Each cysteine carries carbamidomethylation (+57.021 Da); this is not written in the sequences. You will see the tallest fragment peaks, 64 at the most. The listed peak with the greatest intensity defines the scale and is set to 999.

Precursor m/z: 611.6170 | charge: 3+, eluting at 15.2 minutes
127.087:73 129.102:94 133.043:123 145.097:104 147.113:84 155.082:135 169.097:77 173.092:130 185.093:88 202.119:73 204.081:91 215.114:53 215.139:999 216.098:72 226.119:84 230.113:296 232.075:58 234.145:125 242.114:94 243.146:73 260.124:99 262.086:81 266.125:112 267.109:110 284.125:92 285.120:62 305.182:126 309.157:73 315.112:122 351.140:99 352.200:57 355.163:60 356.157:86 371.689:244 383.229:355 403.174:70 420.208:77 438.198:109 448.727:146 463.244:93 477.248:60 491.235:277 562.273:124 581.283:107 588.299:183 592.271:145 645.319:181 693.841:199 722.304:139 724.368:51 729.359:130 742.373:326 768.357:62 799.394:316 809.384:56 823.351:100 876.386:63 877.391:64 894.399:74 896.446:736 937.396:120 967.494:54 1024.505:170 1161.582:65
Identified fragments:
- 127.087: int. PG-CO
- 129.102: y1-H2O
- 133.043: imm. C(cam)
- 147.113: y1
- 155.082: int. PG
- 169.097: int. AP
- 204.081: int. CA-CO
- 216.098: b2
- 226.119: int. PQ
- 232.075: int. CA
- 234.145: y2
- 262.086: int. TC
- 266.125: int. QH
- 284.125: int. PAD
- 305.182: y3
- 309.157: int. PGPG
- 355.163: int. PADA
- 371.689: y8(2+)
- 420.208: y4
- 438.198: int. PGPAD
- 448.727: y10(2+)
- 477.248: int. PGPGPA
- 491.235: int. PQHGA
- 581.283: y13(2+)
- 588.299: y6
- 645.319: y7
- 693.841: y15(2+)
- 724.368: y8-H2O
- 729.359: y16(2+)
- 742.373: y8
- 799.394: y9
- 896.446: y10
- 937.396: b9
- 1024.505: y12
Proposed peptide: (+43.01)-ATCAPQHGAPGPGPADASK
Confidence: 99%
PTMs: carbamylation on the N-terminus
Error: +1.1 ppm
Backbone bonds with an ion: 14 of 18
From protein: Filamin-A (FLNA, P21333)
Protein positions: 2541-2559
Species: Homo sapiens
Neutral mass: 1831.829 Da

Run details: The sample comes from Homo sapiens. Digestion enzyme: trypsin. Ion dissociation was performed by HCD.